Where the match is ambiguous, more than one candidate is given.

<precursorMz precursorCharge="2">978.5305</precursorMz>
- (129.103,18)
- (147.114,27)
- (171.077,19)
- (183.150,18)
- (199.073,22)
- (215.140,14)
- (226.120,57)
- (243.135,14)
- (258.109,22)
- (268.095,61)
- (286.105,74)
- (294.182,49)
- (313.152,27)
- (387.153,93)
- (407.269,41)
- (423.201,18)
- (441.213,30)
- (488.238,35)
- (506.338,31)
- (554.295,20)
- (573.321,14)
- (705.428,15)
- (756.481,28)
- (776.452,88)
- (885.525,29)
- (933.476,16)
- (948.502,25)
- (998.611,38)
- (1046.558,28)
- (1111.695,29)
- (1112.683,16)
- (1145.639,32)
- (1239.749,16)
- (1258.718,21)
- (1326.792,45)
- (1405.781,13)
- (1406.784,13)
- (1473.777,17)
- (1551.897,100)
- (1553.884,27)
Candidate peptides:
1. [+42.0106]-SSSTPQSQIIEHIVLFK, 99%
Calculated monoisotopic mass: 1955.0364 Da
Share of listed intensity explained: 68%
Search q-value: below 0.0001
Measured neutral mass: 1955.046 Da
Peak labels: 1551.897: y13+; 387.153: b4-H2O+; 776.452: y13++; 286.105: b3-H2O+; 226.120: internal-PQ; 294.182: y2+; 1326.792: y11+; 407.269: y3+; 998.611: y8+; 506.338: y4+; 441.213: internal-PQSQ; 1111.695: y9+; 885.525: y7+; 756.481: y6+; 147.114: y1+; 313.152: internal-PQS; 199.073: b2-H2O+; 554.295: internal-PQSQI; 129.103: y1-H2O+; 1239.749: y10+; 215.140: internal-IE-CO; 243.135: internal-IE

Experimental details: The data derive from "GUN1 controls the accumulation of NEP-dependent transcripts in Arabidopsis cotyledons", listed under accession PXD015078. In terms of species, the sample is from Arabidopsis thaliana. Sample details: strain: Col-0; genotype: wild type; material: seedlings (cotyledons); treatment: lincomycin; time: 6 days after sowing; extract: soluble protein fraction. Digestion: trypsin. The mass spectrometer was Q Exactive.